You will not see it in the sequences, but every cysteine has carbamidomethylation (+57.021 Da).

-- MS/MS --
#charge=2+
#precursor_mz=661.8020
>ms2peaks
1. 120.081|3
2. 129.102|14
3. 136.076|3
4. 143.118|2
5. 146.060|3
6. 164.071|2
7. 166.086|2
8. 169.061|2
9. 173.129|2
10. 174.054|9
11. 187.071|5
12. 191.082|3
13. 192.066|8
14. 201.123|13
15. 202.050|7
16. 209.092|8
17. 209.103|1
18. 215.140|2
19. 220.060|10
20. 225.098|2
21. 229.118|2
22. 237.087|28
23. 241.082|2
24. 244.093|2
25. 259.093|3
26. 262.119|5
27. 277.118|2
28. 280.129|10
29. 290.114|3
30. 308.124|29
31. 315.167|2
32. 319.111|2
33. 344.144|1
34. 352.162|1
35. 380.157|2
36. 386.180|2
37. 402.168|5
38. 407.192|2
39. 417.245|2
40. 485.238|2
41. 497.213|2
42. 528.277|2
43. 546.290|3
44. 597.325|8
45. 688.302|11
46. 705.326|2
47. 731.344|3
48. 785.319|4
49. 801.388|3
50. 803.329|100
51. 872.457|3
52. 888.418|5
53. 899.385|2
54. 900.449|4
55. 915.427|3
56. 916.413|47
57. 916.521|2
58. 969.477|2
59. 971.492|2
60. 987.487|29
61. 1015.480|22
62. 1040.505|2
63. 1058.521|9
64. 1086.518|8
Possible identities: {"DGGRQSSDIVAW(diox)": "very likely, 90%"}
Elemental formula: C54H83N17O22; Mass error: -0.3 ppm; Share of listed intensity explained: 67%; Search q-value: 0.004; Organism: Caenorhabditis elegans; Neutral mass: 1321.589 Da; Order not shown by the fragments: D1-R4, Q5-S7
Peak identities:
y1: 237.087
y2: 308.124
y3: 407.192
b4: 386.180
b7: 688.302
b8: 803.329
b8++: 402.168
b9: 916.413
b10: 1015.480
b11: 1086.518
y2-H2O: 290.114
b5-NH3: 497.213
b8-H2O: 785.319
b9-NH3: 899.385
a9: 888.418
a10: 987.487
a11: 1058.521
DI-CO internal: 201.123
DI internal: 229.118

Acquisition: The sample was taken from Caenorhabditis elegans. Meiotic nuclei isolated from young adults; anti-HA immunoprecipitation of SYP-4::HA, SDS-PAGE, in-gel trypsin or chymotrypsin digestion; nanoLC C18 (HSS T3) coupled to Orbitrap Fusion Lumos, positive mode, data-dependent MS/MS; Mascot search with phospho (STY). Protease for the digest: chymotrypsin.